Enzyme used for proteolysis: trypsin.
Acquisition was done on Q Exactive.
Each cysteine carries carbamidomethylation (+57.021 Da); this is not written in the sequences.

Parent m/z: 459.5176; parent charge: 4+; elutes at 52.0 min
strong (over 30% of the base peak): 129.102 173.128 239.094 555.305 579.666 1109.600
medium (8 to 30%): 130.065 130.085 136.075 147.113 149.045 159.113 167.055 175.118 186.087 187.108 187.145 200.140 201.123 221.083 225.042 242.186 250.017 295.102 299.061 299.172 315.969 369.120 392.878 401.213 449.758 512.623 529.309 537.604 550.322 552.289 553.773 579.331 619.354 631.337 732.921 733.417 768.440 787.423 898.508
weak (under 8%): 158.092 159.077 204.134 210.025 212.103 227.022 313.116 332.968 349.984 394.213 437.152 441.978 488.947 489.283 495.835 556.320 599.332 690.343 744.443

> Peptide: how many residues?
Length: 17 residues.

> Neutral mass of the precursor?
Computed: 1834.041 Da. Method: (m/z − 1.00728) × 4.

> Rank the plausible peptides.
{"VSLANLKPNPGSKKPER": "99%"}

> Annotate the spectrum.
ion	m/z
y1-NH3	158.092
a2	159.113
y1	175.118
b2	187.108
internal-LAN	299.172
y3	401.213
y8^2	449.758
y13^3	488.947
y13^3+i	489.283
y14^3	512.623
y4	529.309
y15^3	550.322
y10^2	555.305
y16^3	579.331
y16^3+i	579.666
y11^2	619.354
y13^2	732.921
y13^2+i	733.417
y14^2	768.440
y8	898.508
y10	1109.600

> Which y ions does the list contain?
y1, y3, y4, y8, y10, y11, y13, y14, y15 and y16.